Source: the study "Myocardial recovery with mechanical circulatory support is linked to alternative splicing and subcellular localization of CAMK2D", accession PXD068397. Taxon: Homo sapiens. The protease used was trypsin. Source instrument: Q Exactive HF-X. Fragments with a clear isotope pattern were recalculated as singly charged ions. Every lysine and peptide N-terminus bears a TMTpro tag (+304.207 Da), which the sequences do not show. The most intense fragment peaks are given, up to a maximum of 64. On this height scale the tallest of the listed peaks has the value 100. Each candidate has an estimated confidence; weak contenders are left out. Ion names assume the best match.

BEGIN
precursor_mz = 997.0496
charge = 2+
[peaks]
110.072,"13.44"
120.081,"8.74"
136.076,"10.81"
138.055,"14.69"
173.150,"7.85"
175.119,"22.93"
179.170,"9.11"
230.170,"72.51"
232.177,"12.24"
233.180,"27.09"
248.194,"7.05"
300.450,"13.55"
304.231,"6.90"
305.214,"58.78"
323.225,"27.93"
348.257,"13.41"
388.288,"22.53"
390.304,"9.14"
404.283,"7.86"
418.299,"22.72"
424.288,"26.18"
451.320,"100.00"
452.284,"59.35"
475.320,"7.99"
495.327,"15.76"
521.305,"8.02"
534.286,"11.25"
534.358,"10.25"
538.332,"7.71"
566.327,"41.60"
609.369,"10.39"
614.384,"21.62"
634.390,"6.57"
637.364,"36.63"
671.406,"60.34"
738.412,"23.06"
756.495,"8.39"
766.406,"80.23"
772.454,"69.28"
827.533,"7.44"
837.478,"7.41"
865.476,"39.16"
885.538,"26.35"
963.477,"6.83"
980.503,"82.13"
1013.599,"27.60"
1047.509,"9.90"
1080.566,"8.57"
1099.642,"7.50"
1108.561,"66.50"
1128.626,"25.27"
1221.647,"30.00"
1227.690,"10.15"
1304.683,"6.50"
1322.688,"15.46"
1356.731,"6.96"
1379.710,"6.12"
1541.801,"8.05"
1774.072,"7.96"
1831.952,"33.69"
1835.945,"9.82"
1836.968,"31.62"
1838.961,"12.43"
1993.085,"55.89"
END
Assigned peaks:
  120.081 immonium F
  136.076 immonium Y
  305.214 whole tag
  424.288 a1
  451.320 y1
  452.284 b1
  538.332 a2
  566.327 b2
  609.369 a3
  614.384 y2
  637.364 b3
  671.406 y3
  738.412 a4
  766.406 b4
  772.454 y4
  837.478 a5
  865.476 b5
  885.538 y5
  963.477 b6-NH3
  980.503 b6
  1013.599 y6
  1080.566 a7
  1108.561 b7
  1128.626 y7
  1221.647 b8
  1227.690 y8
  1304.683 b9-H2O
  1322.688 b9
  1356.731 y9
  1379.710 b10
  1993.085 precursor
Top hit: FNAEVDQITGYK
Estimated probability: 99%
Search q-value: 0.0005; From protein: cGMP-specific 3',5'-cyclic phosphodiesterase (PDE5A, O76074); Position in protein: 251-262; Taxon: Homo sapiens; Precursor neutral mass: 1992.085 Da; Residues the ladder does not order: none